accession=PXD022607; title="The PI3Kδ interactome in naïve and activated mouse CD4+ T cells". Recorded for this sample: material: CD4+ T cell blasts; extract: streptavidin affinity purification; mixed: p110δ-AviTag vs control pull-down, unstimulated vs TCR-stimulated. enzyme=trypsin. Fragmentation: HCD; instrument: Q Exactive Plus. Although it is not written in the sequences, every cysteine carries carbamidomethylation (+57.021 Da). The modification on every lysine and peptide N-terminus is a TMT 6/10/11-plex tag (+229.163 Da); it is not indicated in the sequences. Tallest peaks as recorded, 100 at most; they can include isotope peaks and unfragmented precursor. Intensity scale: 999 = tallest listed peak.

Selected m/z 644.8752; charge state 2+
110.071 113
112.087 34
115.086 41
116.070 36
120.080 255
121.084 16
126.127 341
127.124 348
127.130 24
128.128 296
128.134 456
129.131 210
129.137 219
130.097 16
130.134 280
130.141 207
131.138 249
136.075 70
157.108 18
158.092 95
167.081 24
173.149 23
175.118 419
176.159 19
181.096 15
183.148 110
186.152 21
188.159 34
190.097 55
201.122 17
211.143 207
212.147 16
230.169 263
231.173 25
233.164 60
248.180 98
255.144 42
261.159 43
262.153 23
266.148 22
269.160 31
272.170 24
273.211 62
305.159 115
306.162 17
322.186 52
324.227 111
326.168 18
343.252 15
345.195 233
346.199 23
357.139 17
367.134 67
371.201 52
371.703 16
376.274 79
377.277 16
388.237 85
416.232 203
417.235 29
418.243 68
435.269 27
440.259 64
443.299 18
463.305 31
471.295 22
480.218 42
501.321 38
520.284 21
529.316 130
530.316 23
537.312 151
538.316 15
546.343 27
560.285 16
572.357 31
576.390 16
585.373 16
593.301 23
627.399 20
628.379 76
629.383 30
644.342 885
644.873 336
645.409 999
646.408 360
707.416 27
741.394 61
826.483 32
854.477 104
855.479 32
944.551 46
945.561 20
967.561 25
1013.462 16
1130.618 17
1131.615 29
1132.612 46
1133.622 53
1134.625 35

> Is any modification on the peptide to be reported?
No modification to report.

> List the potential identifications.
DAIDPLLFR [99%]

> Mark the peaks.
112.087 immonium R-NH3; 120.080 immonium F; 121.084 immonium F isotope; 126.127 tag reporter; 127.124 tag reporter; 127.130 tag reporter; 128.128 tag reporter; 128.134 tag reporter; 129.131 tag reporter; 129.137 tag reporter; 130.134 tag reporter; 130.141 tag reporter; 131.138 tag reporter; 157.108 y1-H2O; 158.092 y1-NH3; 175.118 y1; 183.148 internal PL-CO; 211.143 internal PL; 212.147 internal PL isotope; 230.169 intact tag; 231.173 intact tag isotope; 233.164 internal LF-CO; 261.159 internal LF; 305.159 y2-NH3; 306.162 y2-NH3 isotope; 322.186 y2; 324.227 internal PLL; 326.168 internal IDP; 345.195 b1; 346.199 b1 isotope; 388.237 a2; 416.232 b2; 417.235 b2 isotope; 418.243 y3-NH3; 435.269 y3; 471.295 internal PLLF; 501.321 a3; 529.316 b3; 530.316 b3 isotope; 628.379 y5-NH3; 629.383 y5-NH3 isotope; 644.873 parent++; 741.394 b5; 826.483 a6; 854.477 b6; 855.479 b6 isotope; 944.551 y8; 945.561 y8 isotope; 967.561 b7

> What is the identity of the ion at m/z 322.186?
m/z 322.186 is labelled y2, which refers to the last 2 residues (FR), charge 1+.

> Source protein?
Bromodomain adjacent to zinc finger domain protein 1A (Baz1a, O88379), residues 183 to 191.